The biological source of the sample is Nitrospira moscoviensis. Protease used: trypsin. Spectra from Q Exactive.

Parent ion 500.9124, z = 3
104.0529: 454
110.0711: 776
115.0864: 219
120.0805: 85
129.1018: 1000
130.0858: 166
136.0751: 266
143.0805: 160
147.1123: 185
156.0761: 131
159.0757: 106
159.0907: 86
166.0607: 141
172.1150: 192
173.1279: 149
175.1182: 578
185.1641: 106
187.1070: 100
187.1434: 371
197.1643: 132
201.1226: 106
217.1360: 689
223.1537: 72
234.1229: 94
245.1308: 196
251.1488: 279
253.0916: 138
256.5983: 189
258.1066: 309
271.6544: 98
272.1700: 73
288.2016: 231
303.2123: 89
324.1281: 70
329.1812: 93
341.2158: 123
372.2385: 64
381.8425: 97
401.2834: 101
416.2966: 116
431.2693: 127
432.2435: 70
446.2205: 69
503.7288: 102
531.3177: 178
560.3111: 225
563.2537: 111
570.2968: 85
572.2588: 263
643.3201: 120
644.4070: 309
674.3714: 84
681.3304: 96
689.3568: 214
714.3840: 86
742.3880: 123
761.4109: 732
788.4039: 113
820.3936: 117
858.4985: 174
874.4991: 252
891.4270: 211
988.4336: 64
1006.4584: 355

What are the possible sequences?
MLLHN[Deamidated]AMEEQKR (confidence 99%)

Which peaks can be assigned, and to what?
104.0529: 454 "immonium M"
110.0711: 776 "immonium H"
115.0864: 219 "unknown"
120.0805: 85 "unknown"
129.1018: 1000 "unknown"
130.0858: 166 "unknown"
136.0751: 266 "unknown"
143.0805: 160 "unknown"
147.1123: 185 "unknown"
156.0761: 131 "unknown"
159.0757: 106 "unknown"
159.0907: 86 "unknown"
166.0607: 141 "unknown"
172.1150: 192 "unknown"
173.1279: 149 "unknown"
175.1182: 578 "y1"
185.1641: 106 "unknown"
187.1070: 100 "unknown"
187.1434: 371 "unknown"
197.1643: 132 "unknown"
201.1226: 106 "unknown"
217.1360: 689 "a2"
223.1537: 72 "unknown"
234.1229: 94 "unknown"
245.1308: 196 "b2"
251.1488: 279 "unknown"
253.0916: 138 "unknown"
256.5983: 189 "unknown"
258.1066: 309 "unknown"
271.6544: 98 "y4-18^2"
272.1700: 73 "unknown"
288.2016: 231 "unknown"
303.2123: 89 "y2"
324.1281: 70 "internal-HN[Deamidated]A"
329.1812: 93 "unknown"
341.2158: 123 "unknown"
372.2385: 64 "unknown"
381.8425: 97 "y9^3"
401.2834: 101 "unknown"
416.2966: 116 "unknown"
431.2693: 127 "y3"
432.2435: 70 "unknown"
446.2205: 69 "y7^2"
503.7288: 102 "y8^2"
531.3177: 178 "unknown"
560.3111: 225 "y4"
563.2537: 111 "y9-18^2"
570.2968: 85 "unknown"
572.2588: 263 "y9^2"
643.3201: 120 "unknown"
644.4070: 309 "unknown"
674.3714: 84 "unknown"
681.3304: 96 "b6"
689.3568: 214 "y5"
714.3840: 86 "unknown"
742.3880: 123 "unknown"
761.4109: 732 "unknown"
788.4039: 113 "unknown"
820.3936: 117 "y6"
858.4985: 174 "unknown"
874.4991: 252 "unknown"
891.4270: 211 "y7"
988.4336: 64 "unknown"
1006.4584: 355 "y8"